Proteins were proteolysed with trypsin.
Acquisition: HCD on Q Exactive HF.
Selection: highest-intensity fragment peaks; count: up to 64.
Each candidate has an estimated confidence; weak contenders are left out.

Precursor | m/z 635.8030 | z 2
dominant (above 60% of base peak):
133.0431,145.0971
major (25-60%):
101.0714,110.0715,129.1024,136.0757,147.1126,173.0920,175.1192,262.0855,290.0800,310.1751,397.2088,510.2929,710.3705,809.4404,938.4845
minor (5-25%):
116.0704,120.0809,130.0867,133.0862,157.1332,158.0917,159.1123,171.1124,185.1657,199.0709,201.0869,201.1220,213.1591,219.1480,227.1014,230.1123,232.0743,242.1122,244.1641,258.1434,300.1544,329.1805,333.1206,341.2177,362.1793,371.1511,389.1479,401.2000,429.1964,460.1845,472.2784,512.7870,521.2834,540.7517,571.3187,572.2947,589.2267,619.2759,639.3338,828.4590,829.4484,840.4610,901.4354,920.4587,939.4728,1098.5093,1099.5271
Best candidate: TAC(cam)EVAEISYK (confidence 99%)
Modified residues: carbamidomethylation on C3
Formula: C54H87N13O20S
Theoretical neutral mass: 1269.5911 Da
Mass error: +0.3 ppm
Bonds covered: 9 of 10
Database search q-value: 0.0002
Peak annotations: 129.1024 y_1-H2O | 130.0867 y_1-NH3 | 133.0431 C(cam) immonium | 136.0757 Y immonium | 145.0971 a_2 | 147.1126 y_1 | 171.1124 internal-VA | 173.0920 b_2 | 201.0869 internal-AE | 201.1220 internal-IS | 232.0743 internal-AC(cam) | 262.0855 internal-C(cam)E-CO | 290.0800 internal-C(cam)E | 300.1544 internal-EVA | 310.1751 y_2 | 333.1206 b_3 | 389.1479 internal-C(cam)EV | 397.2088 y_3 | 401.2000 internal-AEIS | 429.1964 internal-EVAE | 460.1845 internal-AC(cam)EV | 510.2929 y_4 | 540.7517 y_9-H2O++ | 639.3338 y_5 | 710.3705 y_6 | 809.4404 y_7 | 938.4845 y_8 | 1098.5093 y_9